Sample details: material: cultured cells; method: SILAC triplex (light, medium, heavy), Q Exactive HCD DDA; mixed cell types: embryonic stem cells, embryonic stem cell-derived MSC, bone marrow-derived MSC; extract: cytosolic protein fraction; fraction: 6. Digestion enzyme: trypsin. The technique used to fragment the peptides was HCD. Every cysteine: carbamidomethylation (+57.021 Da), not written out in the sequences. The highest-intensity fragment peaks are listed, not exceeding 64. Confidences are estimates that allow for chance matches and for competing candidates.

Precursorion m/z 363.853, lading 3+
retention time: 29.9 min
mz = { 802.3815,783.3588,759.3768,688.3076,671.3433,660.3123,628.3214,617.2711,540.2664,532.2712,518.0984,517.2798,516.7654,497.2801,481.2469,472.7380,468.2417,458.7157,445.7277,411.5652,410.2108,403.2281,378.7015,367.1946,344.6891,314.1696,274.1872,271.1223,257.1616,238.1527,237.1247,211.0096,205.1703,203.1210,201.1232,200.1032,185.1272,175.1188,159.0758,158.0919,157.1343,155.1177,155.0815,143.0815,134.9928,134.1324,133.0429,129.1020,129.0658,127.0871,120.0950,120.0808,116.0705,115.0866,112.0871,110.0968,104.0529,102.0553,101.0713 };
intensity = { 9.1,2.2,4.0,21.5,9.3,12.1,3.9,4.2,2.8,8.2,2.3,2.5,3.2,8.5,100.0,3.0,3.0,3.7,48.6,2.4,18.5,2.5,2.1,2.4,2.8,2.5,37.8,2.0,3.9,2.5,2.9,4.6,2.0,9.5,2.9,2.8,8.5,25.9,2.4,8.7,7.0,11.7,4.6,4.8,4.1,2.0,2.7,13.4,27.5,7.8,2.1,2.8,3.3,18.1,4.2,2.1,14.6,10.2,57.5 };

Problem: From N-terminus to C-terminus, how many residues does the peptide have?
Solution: Residues: 10.

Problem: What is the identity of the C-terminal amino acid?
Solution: Arginine, written R.

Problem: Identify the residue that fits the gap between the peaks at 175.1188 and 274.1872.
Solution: They sit 99.0684 apart, and that matches valine (V) (residue mass 99.0684).

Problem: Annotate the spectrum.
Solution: y1 at 175.1188, y2 at 274.1872, y3 at 403.2281, y4 at 532.2712, y5++ at 344.6891, y6++ at 410.2108, y7++ at 445.7277, y8++ at 481.2469, y9++ at 516.7654, b2 at 129.0658, b3 at 200.1032, y1-NH3 at 158.0919, y2-NH3 at 257.1616, y5-NH3 at 671.3433, y6-NH3 at 802.3815, y8-NH3++ at 472.7380, b6-H2O at 540.2664, a2 at 101.0713, internal AA-CO at 115.0866, internal AA at 143.0815, Imm-E at 102.0553, Imm-M at 104.0529, Imm-R-NH3 at 112.0871

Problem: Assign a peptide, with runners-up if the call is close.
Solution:
- GAAAMREEVR | 99%